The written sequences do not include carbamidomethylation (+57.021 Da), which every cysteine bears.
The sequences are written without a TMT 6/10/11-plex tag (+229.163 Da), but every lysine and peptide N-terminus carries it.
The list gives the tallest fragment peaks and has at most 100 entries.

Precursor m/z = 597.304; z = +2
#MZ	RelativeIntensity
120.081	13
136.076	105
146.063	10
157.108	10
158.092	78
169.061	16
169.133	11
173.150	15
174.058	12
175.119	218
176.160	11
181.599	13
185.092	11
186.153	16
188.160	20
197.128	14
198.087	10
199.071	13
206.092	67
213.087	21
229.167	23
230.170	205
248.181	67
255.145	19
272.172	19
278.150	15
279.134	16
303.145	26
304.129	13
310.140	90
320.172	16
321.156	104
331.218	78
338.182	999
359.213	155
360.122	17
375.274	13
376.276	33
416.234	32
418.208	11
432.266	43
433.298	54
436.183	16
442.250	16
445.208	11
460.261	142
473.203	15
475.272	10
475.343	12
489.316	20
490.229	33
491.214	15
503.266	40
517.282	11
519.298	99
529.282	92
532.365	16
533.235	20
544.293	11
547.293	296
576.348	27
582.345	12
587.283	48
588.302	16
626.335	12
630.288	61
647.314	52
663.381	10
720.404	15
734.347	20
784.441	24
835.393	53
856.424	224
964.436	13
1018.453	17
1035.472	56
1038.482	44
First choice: ETSPPDYR
ID confidence: confident
Runners-up: n/a
Mods: only the fixed ones | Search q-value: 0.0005
Matched peaks: 136.076 = Y immonium | 157.108 = y1-H2O | 158.092 = y1-NH3 | 175.119 = y1 | 185.092 = internal SP | 213.087 = internal PD | 230.170 = whole tag | 310.140 = internal PPD | 320.172 = y2-H2O | 321.156 = y2-NH3 | 331.218 = a1 | 338.182 = y2 | 359.213 = b1 | 432.266 = a2 | 436.183 = y3-NH3 | 442.250 = b2-H2O | 460.261 = b2 | 473.203 = internal PPDY | 519.298 = a3 | 529.282 = b3-H2O | 533.235 = y4-NH3 | 547.293 = b3 | 588.302 = precursor-H2O^2 | 626.335 = b4-H2O | 630.288 = y5-NH3 | 647.314 = y5 | 734.347 = y6 | 835.393 = y7 | 856.424 = b6

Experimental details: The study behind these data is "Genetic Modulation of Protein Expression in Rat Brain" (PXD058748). The sample is from Rattus norvegicus. Sample conditions: material: whole brain. Digest: trypsin. These are HCD spectra acquired on Orbitrap Fusion.